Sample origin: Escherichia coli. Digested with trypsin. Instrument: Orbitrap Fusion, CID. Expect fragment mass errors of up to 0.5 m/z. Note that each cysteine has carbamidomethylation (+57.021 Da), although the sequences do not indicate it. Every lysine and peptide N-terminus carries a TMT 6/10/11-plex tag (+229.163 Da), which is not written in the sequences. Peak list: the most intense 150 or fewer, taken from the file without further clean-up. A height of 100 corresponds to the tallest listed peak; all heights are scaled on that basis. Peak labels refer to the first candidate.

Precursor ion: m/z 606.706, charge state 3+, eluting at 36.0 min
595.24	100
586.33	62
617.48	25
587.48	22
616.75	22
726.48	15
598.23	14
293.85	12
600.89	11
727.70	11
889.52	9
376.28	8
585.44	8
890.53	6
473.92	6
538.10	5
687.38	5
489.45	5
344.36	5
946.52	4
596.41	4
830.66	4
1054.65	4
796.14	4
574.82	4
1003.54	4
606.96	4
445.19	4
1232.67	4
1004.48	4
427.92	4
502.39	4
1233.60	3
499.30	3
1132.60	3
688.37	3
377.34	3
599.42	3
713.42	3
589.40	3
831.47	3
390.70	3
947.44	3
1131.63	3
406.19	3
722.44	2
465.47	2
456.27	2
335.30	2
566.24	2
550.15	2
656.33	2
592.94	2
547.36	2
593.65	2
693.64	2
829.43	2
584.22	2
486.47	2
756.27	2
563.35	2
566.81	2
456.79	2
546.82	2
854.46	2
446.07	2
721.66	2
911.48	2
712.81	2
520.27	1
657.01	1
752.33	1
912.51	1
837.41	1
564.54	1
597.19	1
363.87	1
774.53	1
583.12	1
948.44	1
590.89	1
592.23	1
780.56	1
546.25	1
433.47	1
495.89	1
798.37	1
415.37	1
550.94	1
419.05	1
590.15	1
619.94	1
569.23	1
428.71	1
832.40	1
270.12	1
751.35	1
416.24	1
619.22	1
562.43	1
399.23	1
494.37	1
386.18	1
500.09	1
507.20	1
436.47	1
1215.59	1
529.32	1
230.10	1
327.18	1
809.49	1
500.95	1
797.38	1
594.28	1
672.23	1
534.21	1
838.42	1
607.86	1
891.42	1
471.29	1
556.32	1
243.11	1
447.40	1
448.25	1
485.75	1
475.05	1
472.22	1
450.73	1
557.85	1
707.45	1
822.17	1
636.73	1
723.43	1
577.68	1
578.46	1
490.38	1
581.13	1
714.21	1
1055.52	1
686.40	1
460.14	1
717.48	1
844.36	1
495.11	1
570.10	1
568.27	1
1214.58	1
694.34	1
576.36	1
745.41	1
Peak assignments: {"376.28": "y(1)+ +K", "489.45": "y(2)+ +L", "586.33": "y(3)+ +P", "293.85": "y(3)++", "687.38": "y(4)+ +T", "499.30": "b(3)+ +GVI", "598.23": "b(4)+ +V", "726.48": "b(5)+ +Q", "889.52": "b(6)+ +Y", "946.52": "b(7)+ +G", "473.92": "b(7)++", "1003.54": "b(8)+ +G", "502.39": "b(8)++", "1131.63": "b(9)+ +Q", "1232.67": "b(10)+ +T", "616.75": "b(10)++", "656.33": "b(11)-H2O++", "600.89": "parent-H2O+++", "377.34": "y(1)+ isotope", "490.38": "y(2)+ isotope", "587.48": "y(3)+ isotope", "599.42": "b(4)+ isotope", "688.37": "y(4)+ isotope", "890.53": "b(6)+ isotope", "947.44": "b(7)+ isotope", "1233.60": "b(10)+ isotope"}
Matches:
1) GVIVQYGGQTPLK, 99%
Formula: C78[13C]8H142N18[15N]2O22; Calculated monoisotopic mass: 1817.0817 Da; Backbone bonds with an ion: 10 of 12; Protein's organism: Escherichia coli; Residues whose order the peaks leave open: G1-I3